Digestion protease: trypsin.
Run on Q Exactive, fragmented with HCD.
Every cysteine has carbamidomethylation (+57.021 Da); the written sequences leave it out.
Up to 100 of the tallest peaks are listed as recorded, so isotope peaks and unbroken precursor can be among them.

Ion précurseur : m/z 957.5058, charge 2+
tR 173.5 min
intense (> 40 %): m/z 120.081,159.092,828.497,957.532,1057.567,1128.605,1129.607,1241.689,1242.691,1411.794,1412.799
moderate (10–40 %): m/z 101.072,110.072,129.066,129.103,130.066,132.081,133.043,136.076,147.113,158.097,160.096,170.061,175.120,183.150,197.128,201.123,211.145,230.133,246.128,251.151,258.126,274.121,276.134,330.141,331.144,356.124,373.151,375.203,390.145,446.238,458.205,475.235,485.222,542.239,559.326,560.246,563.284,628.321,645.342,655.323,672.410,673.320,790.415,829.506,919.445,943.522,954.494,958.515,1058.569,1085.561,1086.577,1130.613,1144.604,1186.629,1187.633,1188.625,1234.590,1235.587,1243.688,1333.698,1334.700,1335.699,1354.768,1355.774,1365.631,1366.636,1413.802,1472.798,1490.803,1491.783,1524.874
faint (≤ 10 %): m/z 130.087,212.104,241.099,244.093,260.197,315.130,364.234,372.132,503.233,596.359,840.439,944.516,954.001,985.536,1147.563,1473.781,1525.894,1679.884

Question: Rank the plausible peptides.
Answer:
* AGTCLGILANDGVLLAAER 0.99

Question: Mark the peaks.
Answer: y1 +R (175.120), y3 +AE (375.203), y4 +A (446.238), y5 +L (559.326), y6 +L (672.410), y8 +GV (828.497), y9 +D (943.522), y10 +N (1057.567), y11 +A (1128.605), y12 +L (1241.689), y13 +I (1354.768), y14 +G (1411.794), y15 +L (1524.874), b2 +AG (129.066), b4 +TC (390.145), b5 +L (503.233), b6 +G (560.246), b3-H2O (212.104), b4-H2O (372.132), b5-H2O (485.222), b6-H2O (542.239), b7-H2O (655.323), a2 (101.072), a5 (475.235), internal CLG (331.144), imm. C(cam) (133.043), y8 M+1 (829.506), y10 M+1 (1058.569), y11 M+1 (1129.607), y11 M+2 (1130.613), y12 M+1 (1242.691), y12 M+2 (1243.688), y13 M+1 (1355.774), y14 M+1 (1412.799), y14 M+2 (1413.802)

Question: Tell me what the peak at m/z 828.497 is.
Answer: Peak m/z 828.497 -> y8: the last 8 residues (GVLLAAER), charge 1+.

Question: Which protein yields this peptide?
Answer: Proteasome subunit alpha type-4 (PSMA4, P25789, Homo sapiens), residues 31 to 49; the same sequence is also encoded elsewhere (other genes: 6).

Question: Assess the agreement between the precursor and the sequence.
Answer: From the calculated m/z, 957.5093, an error of -3.7 ppm follows.